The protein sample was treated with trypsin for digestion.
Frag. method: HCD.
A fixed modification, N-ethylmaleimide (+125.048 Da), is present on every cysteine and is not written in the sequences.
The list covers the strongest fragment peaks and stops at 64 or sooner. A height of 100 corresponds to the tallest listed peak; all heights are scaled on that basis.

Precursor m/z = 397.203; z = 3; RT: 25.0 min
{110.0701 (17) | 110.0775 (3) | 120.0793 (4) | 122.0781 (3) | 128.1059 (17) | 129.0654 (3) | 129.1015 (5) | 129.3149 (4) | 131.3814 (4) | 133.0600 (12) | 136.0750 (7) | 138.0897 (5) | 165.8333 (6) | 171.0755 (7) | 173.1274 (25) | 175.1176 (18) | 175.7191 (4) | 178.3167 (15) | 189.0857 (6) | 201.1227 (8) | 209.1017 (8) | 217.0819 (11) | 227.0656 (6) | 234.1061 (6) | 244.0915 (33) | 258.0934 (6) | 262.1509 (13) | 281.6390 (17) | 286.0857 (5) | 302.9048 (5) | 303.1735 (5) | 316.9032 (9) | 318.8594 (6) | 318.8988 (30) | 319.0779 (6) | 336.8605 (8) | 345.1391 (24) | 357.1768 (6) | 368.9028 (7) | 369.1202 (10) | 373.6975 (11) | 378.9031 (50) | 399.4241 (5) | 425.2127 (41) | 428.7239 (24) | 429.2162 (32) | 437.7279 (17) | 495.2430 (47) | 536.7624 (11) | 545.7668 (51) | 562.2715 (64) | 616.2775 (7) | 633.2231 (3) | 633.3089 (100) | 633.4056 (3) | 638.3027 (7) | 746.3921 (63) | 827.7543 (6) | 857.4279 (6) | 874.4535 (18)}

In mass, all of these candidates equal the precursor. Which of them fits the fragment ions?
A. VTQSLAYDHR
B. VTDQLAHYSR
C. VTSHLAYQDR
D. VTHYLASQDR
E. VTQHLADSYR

Option B. A count of matched b and y ions gives 4 for A, 13 for B, 5 for C, 4 for D and 5 for E.

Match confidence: 0.99
Assignments: 110.07 -> Imm-H, 136.08 -> Imm-Y, 173.13 -> a2, 175.12 -> y1, 189.09 -> internal-TD-CO, 201.12 -> b2, 209.10 -> internal-AH, 217.08 -> internal-TD, 244.09 -> internal-DQ, 262.15 -> y2, 281.64 -> y4^2+, 345.14 -> internal-TDQ, 357.18 -> internal-DQL, 373.70 -> y6^2+, 425.21 -> y3, 428.72 -> y7-H2O^2+, 429.22 -> y7-NH3^2+, 437.73 -> y7^2+, 495.24 -> y8^2+, 536.76 -> y9-H2O^2+, 545.77 -> y9^2+, 562.27 -> y4, 616.28 -> y5-NH3, 633.31 -> y5, 746.39 -> y6, 857.43 -> y7-NH3, 874.45 -> y7